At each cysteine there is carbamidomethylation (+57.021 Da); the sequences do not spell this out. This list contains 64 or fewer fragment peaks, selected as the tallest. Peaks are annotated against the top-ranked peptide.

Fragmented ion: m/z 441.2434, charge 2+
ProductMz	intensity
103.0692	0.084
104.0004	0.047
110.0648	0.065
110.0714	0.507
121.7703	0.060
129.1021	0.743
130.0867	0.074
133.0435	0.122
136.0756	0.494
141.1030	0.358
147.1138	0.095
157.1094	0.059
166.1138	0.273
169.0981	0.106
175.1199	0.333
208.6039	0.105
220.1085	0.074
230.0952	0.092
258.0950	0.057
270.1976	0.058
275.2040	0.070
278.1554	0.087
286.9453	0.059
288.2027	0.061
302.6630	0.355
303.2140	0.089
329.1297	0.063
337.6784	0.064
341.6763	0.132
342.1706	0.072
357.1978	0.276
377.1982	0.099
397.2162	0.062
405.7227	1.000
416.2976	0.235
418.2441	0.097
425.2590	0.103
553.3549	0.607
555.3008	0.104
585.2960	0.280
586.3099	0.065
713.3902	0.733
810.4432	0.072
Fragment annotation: imm(H) 110.0714; y1-H2O+ 129.1021; y1-NH3+ 130.0867; imm(C(cam)) 133.0435; a2+ 141.1030; y1+ 147.1138; b2+ 169.0981; y2+ 303.2140; b3+ 329.1297; y5++ 357.1978; y6-NH3++ 397.2162; y6++ 405.7227; y3+ 416.2976; y4+ 553.3549; y5+ 713.3902; y6+ 810.4432
Assignment: APCHIRK
Reliability: 0.99
Formula: C37H64N14O9S | Theoretical neutral mass: 880.4701 Da | Error: +2.4 ppm | Bonds covered: 6 of 6 | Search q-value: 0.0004 | Measured neutral mass: 880.472 Da | Order not shown by the fragments: none

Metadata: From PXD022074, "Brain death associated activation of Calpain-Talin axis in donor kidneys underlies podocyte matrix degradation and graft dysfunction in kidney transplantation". The sample comes from Homo sapiens. The digestion used trypsin. The data come from Q Exactive HF.